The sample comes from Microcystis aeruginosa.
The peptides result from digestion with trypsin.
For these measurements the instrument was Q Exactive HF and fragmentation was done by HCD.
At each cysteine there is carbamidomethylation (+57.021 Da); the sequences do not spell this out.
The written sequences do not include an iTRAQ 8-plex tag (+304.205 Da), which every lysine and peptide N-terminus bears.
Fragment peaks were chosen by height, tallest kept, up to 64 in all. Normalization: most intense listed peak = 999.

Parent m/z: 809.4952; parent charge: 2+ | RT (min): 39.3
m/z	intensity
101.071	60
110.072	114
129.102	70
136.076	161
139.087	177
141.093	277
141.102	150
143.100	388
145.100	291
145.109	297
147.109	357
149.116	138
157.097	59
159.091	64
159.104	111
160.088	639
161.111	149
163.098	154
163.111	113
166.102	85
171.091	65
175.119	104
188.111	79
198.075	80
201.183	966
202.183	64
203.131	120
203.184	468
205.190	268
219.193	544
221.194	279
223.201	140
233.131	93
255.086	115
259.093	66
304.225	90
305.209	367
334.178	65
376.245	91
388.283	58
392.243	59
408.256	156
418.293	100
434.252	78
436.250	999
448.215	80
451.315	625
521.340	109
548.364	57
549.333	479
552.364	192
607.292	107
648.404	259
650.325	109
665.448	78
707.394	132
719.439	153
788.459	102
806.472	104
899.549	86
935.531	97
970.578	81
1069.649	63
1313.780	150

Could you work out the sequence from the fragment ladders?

The 2+ precursor ion, m/z 809.4952, has neutral mass 1616.976 Da.

Here is the y series, read from the C-terminus and starting from water plus a proton (19.018):
y1 451.315: +432.297 = K(+304.21)
y2 552.364: +101.049 = T
y3 665.448: +113.084 = L/I
y5 899.549: +234.101 = a gap (could be A + Y, or F + S, or H + P, in either order)
y6 970.578: +71.029 = A
y7 1069.649: +99.071 = V
Subtracting the last y ion from MH+: 548.33 = a gap (could be F + P, or L/I + M, after taking off the terminal +304.21, in either order)

We read the b series from the N-terminus, starting from a proton (1.007):
b1 436.250: +435.243 = M with the terminal +304.21
b2 549.333: +113.083 = L/I
b3 648.404: +99.071 = V
b4 719.439: +71.035 = A
b5 806.472: +87.033 = S

Given the precursor mass, the b ion at 806.472 and the y ion at 665.448 break bonds that are 147.07 apart: F

The matching peptide is MIVASFLTK; 1616.979 Da is its calculated mass. The masses do not tell L from I, so that choice is not read from the ladders.

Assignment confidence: very strong
Matched peaks: 305.209 intact tag, 408.256 a1, 436.250 b1, 451.315 y1, 521.340 a2, 549.333 b2, 552.364 y2, 648.404 b3, 665.448 y3, 719.439 b4, 788.459 b5-H2O, 806.472 b5, 899.549 y5, 935.531 b6-H2O, 970.578 y6, 1069.649 y7